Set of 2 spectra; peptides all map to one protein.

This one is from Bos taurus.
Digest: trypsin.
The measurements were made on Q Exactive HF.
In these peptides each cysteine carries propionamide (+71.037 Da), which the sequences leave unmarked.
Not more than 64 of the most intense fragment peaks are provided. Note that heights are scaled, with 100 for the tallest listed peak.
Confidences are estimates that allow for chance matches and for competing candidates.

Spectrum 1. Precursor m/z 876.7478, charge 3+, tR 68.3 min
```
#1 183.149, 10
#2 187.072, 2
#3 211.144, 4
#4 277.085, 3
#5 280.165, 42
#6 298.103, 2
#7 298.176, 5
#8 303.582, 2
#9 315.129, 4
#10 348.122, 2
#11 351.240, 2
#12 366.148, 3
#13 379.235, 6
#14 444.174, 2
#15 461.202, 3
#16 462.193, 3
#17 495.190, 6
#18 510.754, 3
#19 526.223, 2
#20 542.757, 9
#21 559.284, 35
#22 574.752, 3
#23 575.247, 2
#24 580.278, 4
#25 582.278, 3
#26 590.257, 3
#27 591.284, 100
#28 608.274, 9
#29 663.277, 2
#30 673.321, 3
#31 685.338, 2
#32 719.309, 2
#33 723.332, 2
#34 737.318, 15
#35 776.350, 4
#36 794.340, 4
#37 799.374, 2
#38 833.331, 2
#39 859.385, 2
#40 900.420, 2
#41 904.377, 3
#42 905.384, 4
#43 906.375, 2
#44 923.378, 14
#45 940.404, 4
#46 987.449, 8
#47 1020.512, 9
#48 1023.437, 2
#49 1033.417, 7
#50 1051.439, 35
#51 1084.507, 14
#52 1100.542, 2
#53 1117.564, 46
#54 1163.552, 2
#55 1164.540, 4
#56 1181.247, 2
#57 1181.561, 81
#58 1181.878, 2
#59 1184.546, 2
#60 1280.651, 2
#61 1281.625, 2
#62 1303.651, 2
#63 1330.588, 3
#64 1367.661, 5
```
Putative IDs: {"FAM(ox)ELEGEQPLSVPPSTNSM(ox)LYR": "near certain"}
Fragment annotation: [(685.338, "y5"), (799.374, "y6"), (900.420, "y7"), (987.449, "y8"), (1084.507, "y9"), (542.757, "y9^2+"), (1181.561, "y10"), (591.284, "y10^2+"), (1367.661, "y12"), (366.148, "b3"), (495.190, "b4"), (608.274, "b5"), (737.318, "b6"), (794.340, "b7"), (923.378, "b8"), (1051.439, "b9"), (1020.512, "y9-CH4SO"), (1117.564, "y10-CH4SO"), (1163.552, "y10-H2O"), (1164.540, "y10-NH3"), (559.284, "y10-CH4SO^2+"), (582.278, "y10-H2O^2+"), (590.257, "b5-H2O"), (673.321, "b6-CH4SO"), (719.309, "b6-H2O"), (859.385, "b8-CH4SO"), (1330.588, "b12-H2O"), (580.278, "a5"), (1023.437, "a9"), (183.149, "internal PL-CO"), (187.072, "internal EG"), (211.144, "internal PL"), (277.085, "internal M(ox)E"), (280.165, "internal PLS-H2O"), (298.176, "internal PLS"), (315.129, "internal GEQ"), (348.122, "internal AM(ox)E"), (444.174, "internal EGEQ")]

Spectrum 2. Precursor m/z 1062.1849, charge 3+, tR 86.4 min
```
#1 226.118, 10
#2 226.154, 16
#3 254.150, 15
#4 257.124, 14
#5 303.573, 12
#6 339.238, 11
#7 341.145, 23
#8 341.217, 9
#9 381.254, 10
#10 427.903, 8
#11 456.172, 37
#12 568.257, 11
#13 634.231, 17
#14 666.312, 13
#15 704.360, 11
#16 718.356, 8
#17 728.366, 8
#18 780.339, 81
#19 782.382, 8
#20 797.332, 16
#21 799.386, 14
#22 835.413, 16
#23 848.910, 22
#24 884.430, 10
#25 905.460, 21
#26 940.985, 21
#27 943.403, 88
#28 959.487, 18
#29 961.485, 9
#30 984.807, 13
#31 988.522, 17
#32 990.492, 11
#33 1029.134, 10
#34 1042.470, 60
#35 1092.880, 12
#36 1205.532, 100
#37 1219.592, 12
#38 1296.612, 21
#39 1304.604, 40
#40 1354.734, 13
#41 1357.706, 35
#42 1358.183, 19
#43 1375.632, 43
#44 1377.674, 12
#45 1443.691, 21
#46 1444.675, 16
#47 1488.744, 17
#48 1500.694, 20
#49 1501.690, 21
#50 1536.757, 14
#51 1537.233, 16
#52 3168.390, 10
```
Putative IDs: {"DPQDPIMKEEIFGPVLAVYVYPDEEYK": "near certain"}
Fragment annotation: [(568.257, "y4"), (780.339, "y6"), (943.403, "y7"), (1042.470, "y8"), (1205.532, "y9"), (1304.604, "y10"), (1375.632, "y11"), (1488.744, "y12"), (341.145, "b3"), (456.172, "b4"), (666.312, "b6"), (1296.612, "b11"), (1443.691, "b12"), (1500.694, "b13"), (799.386, "b14^2+"), (848.910, "b15^2+"), (905.460, "b16^2+"), (940.985, "b17^2+"), (990.492, "b18^2+"), (226.118, "internal PQ"), (254.150, "internal GPV"), (634.231, "internal PDEEY"), (728.366, "internal PIMKEE"), (1501.690, "b13 isotope")]

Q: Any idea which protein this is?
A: Delta-1-pyrroline-5-carboxylate dehydrogenase, mitochondrial (ALDH4A1, A7YWE4).

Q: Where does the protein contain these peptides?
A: FAMELEGEQPLSVPPSTNSMLYR (176-198), DPQDPIMKEEIFGPVLAVYVYPDEEYK (438-464).

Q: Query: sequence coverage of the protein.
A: 9%, that is 50 of 563 residues.